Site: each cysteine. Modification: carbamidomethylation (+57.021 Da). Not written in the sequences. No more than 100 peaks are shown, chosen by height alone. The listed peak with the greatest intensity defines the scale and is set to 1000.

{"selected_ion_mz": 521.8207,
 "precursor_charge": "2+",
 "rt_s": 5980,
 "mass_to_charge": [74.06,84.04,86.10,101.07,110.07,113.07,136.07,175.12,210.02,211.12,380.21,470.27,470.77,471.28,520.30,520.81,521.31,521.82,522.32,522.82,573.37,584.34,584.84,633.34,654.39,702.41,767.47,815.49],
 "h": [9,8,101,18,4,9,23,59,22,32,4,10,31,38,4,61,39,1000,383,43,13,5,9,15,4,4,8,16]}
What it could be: {"ARLELALTR": 0.99}
Precursor mass error: -2.5 ppm; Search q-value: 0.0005; Protein match: Histidinol dehydrogenase (hisD, P59400); Residues: 77-85; Taxon: Pseudomonas putida; Measured neutral mass: 1041.627 Da
Ions assigned: 74.06 -> imm T, 84.04 -> imm E-18, 86.10 -> imm L/I, 175.12 -> y1, 211.12 -> b2-17, 470.27 -> b4, 521.82 -> prec(2+), 522.32 -> prec(2+) iso1, 522.82 -> prec(2+) iso2, 573.37 -> y5, 654.39 -> b6, 702.41 -> y6, 767.47 -> b7, 815.49 -> y7

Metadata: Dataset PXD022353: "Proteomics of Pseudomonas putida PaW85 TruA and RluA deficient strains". The sample was prepared from Pseudomonas putida KT2440. Conditions of this sample: strain: PaW85 (KT2440 isogenic); material: whole cells; genotype: rluA deletion; medium: M9 glucose + casamino acids; time: mid-log phase. The enzyme used for digestion was trypsin. Instrument = LTQ Orbitrap XL.